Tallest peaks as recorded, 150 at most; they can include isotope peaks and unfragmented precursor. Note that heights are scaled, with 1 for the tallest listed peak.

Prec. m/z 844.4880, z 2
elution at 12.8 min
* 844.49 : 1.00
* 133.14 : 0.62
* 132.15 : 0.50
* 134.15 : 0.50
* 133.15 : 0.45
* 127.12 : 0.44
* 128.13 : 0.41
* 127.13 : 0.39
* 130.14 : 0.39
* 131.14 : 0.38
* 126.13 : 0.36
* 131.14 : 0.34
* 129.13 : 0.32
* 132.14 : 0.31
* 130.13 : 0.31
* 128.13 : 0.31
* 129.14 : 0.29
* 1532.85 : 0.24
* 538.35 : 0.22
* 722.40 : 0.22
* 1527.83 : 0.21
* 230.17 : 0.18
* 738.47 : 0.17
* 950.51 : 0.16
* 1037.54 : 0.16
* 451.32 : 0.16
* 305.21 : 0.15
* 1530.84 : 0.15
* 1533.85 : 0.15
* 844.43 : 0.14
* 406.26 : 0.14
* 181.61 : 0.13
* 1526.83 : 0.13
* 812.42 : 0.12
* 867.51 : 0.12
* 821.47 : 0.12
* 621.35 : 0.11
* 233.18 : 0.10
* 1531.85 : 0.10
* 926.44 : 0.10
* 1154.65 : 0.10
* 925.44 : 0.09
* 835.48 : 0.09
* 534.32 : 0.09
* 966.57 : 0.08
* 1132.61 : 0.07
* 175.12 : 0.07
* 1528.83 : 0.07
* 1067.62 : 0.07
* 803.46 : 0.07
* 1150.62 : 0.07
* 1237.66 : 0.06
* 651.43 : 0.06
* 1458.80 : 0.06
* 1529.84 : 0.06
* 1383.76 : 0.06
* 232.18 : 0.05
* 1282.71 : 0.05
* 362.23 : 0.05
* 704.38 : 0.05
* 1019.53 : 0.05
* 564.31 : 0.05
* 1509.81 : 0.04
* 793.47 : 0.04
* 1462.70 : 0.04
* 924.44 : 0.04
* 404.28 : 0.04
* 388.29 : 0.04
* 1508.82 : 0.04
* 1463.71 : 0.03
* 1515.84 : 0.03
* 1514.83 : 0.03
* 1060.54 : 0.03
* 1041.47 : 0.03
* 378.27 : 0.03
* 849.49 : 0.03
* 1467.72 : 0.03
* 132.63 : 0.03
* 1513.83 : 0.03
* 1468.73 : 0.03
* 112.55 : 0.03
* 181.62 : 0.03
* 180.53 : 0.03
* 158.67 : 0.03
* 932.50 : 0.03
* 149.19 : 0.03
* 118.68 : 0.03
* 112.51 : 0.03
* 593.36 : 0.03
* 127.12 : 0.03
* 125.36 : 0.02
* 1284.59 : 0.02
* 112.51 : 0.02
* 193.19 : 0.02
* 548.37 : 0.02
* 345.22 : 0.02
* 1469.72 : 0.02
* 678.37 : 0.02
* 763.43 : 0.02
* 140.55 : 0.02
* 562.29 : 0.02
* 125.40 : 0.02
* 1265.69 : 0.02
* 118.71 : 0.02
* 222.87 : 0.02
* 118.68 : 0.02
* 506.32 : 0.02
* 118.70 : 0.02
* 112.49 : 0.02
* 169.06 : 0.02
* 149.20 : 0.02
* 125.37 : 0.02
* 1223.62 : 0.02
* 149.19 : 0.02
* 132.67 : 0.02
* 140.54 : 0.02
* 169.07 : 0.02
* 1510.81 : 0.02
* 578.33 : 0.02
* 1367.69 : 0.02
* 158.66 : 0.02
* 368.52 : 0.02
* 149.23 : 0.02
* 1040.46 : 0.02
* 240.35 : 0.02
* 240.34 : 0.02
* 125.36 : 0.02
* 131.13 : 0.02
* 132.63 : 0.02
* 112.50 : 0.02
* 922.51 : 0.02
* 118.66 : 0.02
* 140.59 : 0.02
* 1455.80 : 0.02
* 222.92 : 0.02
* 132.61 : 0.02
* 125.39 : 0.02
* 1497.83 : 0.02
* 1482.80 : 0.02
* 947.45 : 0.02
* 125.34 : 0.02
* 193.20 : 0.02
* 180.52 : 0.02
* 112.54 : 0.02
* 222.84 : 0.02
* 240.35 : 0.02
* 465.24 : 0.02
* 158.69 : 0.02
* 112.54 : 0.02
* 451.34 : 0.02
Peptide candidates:
#1 [+304.2071]-TQSTVESLSK[+304.2071], firm, 99%
Precursor mass error: -2.1 ppm
Matched intensity: 71%
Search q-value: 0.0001
Residues the ladder does not order: none
Marked peaks:
parent^2+ 844.49
reporter 133.14
reporter 132.15
reporter 134.15
reporter 133.15
reporter 127.12
reporter 128.13
reporter 127.13
reporter 130.14
reporter 131.14
reporter 126.13
reporter 131.14
reporter 129.13
reporter 132.14
reporter 130.13
reporter 128.13
reporter 129.14
y2 538.35
b4 722.40
y4 738.47
b6 950.51
b7 1037.54
y1 451.32
intact tag 305.21
b1 406.26
y5 867.51
b5 821.47
b3 621.35
y8 1154.65
parent-18^2+ 835.48
b2 534.32
y6 966.57
b8-18 1132.61
y7 1067.62
b5-18 803.46
b8 1150.62
b9 1237.66
y3 651.43
y9 1282.71
b4-18 704.38
b7-18 1019.53
a5 793.47
a1 378.27
y5-18 849.49
b6-18 932.50
a3 593.36
reporter 127.12
y9-17 1265.69
a2 506.32
reporter 131.13
a6 922.51

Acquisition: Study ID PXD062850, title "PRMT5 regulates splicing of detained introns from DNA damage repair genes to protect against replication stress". Sample source (organism): Homo sapiens. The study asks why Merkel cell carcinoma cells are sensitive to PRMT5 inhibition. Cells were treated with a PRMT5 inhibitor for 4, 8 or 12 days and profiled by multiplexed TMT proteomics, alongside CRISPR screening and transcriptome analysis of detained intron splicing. Recorded for this sample: material: Merkel cell carcinoma cells. Peptides were produced with trypsin as the protease. Peptides were fragmented with HCD and the spectra were recorded on Orbitrap Eclipse.